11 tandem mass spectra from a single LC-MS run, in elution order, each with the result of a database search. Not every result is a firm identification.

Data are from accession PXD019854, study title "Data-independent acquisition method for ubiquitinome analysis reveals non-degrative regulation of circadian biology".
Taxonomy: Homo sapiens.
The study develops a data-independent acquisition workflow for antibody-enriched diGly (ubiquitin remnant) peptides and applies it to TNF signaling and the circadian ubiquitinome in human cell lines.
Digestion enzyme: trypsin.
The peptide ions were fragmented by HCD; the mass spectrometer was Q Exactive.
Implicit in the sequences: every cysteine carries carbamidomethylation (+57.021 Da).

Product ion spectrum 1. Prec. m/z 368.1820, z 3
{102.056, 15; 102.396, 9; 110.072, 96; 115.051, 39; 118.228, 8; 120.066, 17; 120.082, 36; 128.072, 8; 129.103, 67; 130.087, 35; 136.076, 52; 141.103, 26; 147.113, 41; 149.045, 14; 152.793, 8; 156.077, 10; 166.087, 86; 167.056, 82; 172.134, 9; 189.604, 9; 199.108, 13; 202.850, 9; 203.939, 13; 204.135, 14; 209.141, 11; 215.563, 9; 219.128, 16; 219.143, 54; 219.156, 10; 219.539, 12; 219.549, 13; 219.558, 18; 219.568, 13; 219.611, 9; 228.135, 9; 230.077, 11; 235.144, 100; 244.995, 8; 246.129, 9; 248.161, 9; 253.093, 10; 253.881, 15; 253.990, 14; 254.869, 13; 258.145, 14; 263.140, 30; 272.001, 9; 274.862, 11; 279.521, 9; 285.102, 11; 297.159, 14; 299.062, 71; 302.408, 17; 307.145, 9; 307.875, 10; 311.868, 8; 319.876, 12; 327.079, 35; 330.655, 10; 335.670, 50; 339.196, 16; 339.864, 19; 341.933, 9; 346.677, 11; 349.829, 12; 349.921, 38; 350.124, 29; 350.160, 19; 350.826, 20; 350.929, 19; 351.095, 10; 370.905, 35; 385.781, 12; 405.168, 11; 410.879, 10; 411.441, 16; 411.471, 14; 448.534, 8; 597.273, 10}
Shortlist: not identified

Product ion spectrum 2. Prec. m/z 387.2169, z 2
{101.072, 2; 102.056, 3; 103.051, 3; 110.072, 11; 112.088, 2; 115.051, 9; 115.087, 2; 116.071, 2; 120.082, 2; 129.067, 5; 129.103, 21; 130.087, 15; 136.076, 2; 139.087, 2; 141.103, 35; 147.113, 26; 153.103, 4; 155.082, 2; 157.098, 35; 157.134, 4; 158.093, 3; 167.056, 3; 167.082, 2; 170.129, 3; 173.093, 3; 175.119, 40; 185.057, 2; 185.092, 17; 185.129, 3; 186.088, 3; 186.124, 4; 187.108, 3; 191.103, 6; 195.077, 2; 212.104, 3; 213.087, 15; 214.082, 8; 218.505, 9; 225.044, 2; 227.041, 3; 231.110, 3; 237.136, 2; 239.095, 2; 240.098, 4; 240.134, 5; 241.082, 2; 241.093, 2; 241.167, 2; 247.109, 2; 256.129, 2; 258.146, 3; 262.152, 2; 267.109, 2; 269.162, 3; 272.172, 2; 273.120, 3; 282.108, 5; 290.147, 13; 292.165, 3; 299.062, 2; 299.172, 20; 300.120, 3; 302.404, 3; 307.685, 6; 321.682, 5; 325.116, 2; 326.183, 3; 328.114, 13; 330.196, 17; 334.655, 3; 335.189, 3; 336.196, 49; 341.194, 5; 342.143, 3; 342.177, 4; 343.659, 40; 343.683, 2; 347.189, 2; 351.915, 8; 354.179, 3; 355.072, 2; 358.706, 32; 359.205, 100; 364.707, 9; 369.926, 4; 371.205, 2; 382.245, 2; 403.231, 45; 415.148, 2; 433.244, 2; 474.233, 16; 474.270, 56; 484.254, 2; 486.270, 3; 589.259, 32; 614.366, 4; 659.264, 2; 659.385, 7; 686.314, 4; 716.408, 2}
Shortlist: {"NATKPSR": "60%"}
Assigned peaks:
* 359.21 = y3
* 175.12 = y1
* 330.20 = y6^2+
* 659.39 = y6
* 321.68 = y6-17^2+
* 341.19 = y3-18
* 342.18 = y3-17
* 186.09 = b2
* 158.09 = a2
* 262.15 = y2
* 112.09 = R-17 immonium
Further peaks fit a co-eluting peptide: SPDDPSR [z=2] - b2 185.09, b3 300.12, b4 415.15, y4 474.23, y5 589.26, y6 686.31

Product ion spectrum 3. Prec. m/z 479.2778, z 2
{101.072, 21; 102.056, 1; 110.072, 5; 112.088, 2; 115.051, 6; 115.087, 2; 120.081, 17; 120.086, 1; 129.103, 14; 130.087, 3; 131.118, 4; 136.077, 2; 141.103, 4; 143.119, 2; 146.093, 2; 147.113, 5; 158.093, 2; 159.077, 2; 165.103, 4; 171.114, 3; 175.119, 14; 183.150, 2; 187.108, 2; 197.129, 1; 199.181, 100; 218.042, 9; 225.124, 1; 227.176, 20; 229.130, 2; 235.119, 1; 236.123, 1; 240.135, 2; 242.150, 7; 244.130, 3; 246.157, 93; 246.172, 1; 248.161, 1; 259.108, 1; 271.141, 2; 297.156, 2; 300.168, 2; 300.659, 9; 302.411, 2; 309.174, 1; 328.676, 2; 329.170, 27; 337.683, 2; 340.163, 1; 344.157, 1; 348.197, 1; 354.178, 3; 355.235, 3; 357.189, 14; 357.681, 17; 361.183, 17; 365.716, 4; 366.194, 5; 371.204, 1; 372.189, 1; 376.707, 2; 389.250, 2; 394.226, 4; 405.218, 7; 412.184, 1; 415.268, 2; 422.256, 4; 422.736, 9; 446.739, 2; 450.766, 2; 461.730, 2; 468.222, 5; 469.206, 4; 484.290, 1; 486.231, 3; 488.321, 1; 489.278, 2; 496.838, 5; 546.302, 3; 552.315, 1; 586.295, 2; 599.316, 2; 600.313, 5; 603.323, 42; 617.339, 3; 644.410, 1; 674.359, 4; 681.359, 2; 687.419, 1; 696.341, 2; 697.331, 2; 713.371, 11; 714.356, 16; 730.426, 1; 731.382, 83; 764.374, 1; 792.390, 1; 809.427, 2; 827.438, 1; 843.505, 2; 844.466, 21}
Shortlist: {"LLQK(+114.04)DAR": "95%"}
Assigned peaks:
* 199.18 = a2
* 246.16 = y2
* 731.38 = y5
* 603.32 = y4
* 101.07 = Q immonium
* 844.47 = y6
* 227.18 = b2
* 357.68 = y5-17^2+
* 361.18 = y3
* 714.36 = y5-17
* 175.12 = y1
* 357.19 = y5-18^2+
* 713.37 = y5-18
* 422.74 = y6^2+
* 242.15 = internal LQ
* 366.19 = y5^2+
* 355.24 = b3
* 486.23 = internal QK(+114.04)D
* 158.09 = y1-17
* 599.32 = internal LQK(+114.04)D
* 586.30 = y4-17
* 112.09 = R-17 immonium
* 229.13 = y2-17
* 344.16 = y3-17
* 484.29 = internal LQK(+114.04)
* 827.44 = y6-17
* 371.20 = internal QK(+114.04)

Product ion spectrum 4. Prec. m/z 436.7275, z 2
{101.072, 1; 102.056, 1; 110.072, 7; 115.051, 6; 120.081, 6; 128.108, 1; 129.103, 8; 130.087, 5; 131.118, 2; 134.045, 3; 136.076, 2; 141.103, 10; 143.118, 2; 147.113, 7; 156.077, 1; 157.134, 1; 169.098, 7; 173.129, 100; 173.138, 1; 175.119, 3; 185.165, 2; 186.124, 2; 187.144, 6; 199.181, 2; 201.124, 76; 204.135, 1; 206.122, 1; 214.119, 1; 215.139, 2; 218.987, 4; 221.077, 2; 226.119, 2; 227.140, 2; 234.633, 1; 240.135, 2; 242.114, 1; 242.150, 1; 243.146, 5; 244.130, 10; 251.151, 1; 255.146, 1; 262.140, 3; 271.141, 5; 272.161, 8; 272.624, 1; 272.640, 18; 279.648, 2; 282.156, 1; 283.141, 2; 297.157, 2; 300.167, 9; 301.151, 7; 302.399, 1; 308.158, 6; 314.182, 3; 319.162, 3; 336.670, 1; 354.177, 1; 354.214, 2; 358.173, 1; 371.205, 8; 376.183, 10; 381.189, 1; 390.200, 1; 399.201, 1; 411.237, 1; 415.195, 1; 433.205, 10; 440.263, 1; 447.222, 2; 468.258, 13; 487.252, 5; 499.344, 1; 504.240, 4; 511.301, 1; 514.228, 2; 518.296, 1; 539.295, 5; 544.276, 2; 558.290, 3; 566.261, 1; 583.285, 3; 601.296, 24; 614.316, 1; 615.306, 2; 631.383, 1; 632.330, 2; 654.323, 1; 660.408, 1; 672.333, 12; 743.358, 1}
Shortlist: {"SLAPAGK(+114.04)D": "85%"}
Assigned peaks:
* 173.13 = a2
* 201.12 = b2
* 601.30 = y5
* 468.26 = internal PAGK(+114.04)
* 672.33 = y6
* 376.18 = y2
* 141.10 = internal AP-28
* 433.21 = y3
* 300.17 = internal GK(+114.04)
* 272.16 = b3
* 371.21 = internal AGK(+114.04)
* 301.15 = y5^2+
* 169.10 = internal AP
* 504.24 = y4
* 134.05 = y1
* 583.29 = y5-18
* 226.12 = internal PAG
* 297.16 = internal APAG
* 240.14 = internal APA
* 654.32 = y6-18
* 336.67 = y6^2+
* 415.20 = y3-18
* 358.17 = y2-18

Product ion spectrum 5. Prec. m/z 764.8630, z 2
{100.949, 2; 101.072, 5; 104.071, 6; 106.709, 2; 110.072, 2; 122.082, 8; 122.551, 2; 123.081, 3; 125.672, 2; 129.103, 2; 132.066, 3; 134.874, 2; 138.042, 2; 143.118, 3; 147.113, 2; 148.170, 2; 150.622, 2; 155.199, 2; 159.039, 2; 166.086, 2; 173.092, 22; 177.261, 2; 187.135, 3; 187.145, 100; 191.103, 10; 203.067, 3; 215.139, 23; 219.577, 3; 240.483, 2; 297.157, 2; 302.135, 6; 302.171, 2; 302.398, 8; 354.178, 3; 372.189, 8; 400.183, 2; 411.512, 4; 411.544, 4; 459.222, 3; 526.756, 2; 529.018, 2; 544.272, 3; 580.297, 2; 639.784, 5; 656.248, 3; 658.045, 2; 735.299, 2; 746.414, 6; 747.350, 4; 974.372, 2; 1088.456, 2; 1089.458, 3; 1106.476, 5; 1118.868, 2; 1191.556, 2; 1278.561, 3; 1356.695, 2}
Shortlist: no reliable match

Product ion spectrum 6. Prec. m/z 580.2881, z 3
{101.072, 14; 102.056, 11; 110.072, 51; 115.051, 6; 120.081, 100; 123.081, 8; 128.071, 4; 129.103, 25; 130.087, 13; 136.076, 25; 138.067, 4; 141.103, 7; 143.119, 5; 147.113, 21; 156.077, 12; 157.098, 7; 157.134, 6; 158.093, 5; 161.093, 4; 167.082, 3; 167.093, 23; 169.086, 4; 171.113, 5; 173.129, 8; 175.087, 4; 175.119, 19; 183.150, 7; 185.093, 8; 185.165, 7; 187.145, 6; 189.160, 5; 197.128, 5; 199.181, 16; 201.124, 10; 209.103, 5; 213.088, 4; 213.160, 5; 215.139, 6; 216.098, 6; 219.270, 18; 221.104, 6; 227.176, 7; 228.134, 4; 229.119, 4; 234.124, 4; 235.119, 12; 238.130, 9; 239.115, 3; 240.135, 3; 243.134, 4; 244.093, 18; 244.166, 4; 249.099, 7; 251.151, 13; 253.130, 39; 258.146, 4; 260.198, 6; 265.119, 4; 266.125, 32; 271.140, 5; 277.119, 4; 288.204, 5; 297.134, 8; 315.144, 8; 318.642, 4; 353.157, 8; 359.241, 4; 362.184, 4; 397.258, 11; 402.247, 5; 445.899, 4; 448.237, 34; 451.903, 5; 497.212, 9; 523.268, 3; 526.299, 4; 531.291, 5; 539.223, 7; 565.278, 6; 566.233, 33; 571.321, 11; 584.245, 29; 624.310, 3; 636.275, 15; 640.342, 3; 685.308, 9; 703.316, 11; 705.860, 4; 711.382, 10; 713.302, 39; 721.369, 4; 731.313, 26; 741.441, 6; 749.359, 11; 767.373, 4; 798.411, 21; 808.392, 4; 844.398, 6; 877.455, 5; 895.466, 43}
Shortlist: unknown

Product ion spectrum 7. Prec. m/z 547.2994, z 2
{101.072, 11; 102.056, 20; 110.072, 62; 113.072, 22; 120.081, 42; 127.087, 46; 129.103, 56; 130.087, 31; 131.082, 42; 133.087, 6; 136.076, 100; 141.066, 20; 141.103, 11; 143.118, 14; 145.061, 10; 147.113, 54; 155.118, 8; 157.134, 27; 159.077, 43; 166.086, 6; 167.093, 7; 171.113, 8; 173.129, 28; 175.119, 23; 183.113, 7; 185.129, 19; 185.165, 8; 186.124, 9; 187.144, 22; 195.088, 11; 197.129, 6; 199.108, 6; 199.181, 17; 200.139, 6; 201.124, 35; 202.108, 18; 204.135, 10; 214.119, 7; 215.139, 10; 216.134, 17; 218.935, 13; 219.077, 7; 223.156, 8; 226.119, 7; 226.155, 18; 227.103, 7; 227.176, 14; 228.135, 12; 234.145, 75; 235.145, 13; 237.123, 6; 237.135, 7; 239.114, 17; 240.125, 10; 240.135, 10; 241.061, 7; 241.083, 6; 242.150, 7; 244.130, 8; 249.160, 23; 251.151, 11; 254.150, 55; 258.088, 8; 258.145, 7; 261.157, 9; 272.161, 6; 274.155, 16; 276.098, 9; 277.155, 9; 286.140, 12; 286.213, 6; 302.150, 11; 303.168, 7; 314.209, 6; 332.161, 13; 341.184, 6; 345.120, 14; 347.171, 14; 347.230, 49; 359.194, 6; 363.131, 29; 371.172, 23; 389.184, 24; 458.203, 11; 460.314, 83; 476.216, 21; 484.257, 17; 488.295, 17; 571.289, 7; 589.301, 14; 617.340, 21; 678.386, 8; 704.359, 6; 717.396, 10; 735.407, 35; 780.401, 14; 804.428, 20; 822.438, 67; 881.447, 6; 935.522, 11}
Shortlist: unassigned

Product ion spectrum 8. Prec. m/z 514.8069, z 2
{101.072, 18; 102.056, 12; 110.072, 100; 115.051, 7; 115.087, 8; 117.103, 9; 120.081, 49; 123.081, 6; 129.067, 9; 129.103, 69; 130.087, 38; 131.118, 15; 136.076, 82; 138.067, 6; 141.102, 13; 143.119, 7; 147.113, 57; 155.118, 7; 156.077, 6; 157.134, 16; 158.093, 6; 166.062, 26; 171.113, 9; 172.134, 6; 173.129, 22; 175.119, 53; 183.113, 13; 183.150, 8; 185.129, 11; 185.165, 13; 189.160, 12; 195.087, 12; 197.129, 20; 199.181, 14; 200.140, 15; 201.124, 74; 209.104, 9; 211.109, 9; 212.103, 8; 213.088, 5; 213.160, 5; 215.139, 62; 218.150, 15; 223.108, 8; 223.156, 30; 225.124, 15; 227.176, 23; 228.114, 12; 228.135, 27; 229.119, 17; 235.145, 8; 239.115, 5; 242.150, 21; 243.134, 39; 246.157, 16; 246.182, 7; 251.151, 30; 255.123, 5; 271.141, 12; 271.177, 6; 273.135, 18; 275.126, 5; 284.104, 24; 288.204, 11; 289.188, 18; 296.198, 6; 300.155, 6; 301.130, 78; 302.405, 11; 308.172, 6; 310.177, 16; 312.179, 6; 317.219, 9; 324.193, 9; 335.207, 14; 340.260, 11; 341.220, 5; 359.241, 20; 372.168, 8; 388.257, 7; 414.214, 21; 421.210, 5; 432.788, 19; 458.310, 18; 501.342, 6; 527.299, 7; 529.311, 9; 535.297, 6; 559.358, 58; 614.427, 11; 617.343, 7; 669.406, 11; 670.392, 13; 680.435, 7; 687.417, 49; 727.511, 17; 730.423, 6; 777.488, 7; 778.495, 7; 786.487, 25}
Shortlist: {"ELVQTVLAR": "90%"}
Assigned peaks:
* 215.14 = a2
* 559.36 = y5
* 175.12 = y1
* 687.42 = y6
* 243.13 = b2
* 786.49 = y7
* 359.24 = y3
* 101.07 = Q immonium
* 458.31 = y4
* 246.16 = y2
* 225.12 = b2-18
* 335.21 = y6-18^2+
* 670.39 = y6-17
* 102.06 = a1
* 669.41 = y6-18
* 324.19 = b3-18
* 158.09 = y1-17
* 271.18 = y5-18^2+
* 341.22 = internal LVQ

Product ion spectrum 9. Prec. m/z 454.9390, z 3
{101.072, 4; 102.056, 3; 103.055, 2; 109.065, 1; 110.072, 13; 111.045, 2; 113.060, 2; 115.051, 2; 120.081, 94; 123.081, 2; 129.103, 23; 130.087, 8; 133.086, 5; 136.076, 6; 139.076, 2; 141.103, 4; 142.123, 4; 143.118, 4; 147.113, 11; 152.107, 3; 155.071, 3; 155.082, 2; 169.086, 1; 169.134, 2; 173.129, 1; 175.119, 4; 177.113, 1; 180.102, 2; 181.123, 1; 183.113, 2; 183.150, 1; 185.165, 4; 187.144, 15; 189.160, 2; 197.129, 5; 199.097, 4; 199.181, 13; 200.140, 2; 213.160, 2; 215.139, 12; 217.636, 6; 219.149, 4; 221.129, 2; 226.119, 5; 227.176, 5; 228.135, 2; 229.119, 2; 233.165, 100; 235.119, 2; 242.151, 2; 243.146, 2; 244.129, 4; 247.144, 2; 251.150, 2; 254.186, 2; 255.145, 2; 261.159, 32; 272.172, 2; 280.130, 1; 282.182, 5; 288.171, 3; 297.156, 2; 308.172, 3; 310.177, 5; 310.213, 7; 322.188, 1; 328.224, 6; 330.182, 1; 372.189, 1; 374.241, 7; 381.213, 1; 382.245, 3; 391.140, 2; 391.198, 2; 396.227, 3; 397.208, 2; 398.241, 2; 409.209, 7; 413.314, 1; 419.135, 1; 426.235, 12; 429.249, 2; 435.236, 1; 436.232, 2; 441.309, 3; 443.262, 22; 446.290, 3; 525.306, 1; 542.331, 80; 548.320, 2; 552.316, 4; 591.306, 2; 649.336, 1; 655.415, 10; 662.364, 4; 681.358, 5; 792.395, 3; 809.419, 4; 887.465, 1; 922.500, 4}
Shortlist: {"LTLILQEK(+114.04)YK": "90%"}
Assigned peaks:
* 129.10 = y1-18
* 187.14 = a2
* 215.14 = b2
* 147.11 = y1
* 130.09 = y1-17
* 310.21 = b3-18
* 328.22 = b3
* 136.08 = Y immonium
* 681.36 = y4
* 197.13 = b2-18
* 310.18 = y2
* 922.50 = y6
* 101.07 = Q immonium
* 809.42 = y5
* 552.32 = y3
* 792.40 = y5-17
* 102.06 = E immonium
* 441.31 = b4
* 413.31 = a4

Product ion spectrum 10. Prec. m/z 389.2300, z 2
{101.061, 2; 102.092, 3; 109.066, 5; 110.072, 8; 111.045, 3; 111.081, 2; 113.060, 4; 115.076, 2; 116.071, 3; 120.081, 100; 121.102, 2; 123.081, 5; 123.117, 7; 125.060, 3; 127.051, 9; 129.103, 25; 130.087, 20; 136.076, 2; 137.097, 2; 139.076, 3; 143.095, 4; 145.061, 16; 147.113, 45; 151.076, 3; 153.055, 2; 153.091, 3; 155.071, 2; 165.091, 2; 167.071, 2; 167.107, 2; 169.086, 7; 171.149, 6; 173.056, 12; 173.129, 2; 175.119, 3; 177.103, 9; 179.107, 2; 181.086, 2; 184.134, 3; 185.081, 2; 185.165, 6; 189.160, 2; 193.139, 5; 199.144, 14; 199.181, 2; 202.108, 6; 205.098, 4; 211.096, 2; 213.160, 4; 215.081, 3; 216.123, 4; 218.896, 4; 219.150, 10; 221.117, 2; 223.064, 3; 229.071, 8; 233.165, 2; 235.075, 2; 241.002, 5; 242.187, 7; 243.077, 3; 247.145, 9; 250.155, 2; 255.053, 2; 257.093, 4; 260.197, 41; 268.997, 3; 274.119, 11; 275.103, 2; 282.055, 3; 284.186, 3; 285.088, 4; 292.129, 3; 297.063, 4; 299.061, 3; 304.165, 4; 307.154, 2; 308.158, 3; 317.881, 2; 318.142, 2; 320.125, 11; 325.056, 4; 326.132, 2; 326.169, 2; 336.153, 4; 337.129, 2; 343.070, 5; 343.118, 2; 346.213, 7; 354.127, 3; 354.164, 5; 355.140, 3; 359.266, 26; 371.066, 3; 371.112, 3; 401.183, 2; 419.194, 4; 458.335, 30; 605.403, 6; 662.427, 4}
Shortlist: no peptide assigned

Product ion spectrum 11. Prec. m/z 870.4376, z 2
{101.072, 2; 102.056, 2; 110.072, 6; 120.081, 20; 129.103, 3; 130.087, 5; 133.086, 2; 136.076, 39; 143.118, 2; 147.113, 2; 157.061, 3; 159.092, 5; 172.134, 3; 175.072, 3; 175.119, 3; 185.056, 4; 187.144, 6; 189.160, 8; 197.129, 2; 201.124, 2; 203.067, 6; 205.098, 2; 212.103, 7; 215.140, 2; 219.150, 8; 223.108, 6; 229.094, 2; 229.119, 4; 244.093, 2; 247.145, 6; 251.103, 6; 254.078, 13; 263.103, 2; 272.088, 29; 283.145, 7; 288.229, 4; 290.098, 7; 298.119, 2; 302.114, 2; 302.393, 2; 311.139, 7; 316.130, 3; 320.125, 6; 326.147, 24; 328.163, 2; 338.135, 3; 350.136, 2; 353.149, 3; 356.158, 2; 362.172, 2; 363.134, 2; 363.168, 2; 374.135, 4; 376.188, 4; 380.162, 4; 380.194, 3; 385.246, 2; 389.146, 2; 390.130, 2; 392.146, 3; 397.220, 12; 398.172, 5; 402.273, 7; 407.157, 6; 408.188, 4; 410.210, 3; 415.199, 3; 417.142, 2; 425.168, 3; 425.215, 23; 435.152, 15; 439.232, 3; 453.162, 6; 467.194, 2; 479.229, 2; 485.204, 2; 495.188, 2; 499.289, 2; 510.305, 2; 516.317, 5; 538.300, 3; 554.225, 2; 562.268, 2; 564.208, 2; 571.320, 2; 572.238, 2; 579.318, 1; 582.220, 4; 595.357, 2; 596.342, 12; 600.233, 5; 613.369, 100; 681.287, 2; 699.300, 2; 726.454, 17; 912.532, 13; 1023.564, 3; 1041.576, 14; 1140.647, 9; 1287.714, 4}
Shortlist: none found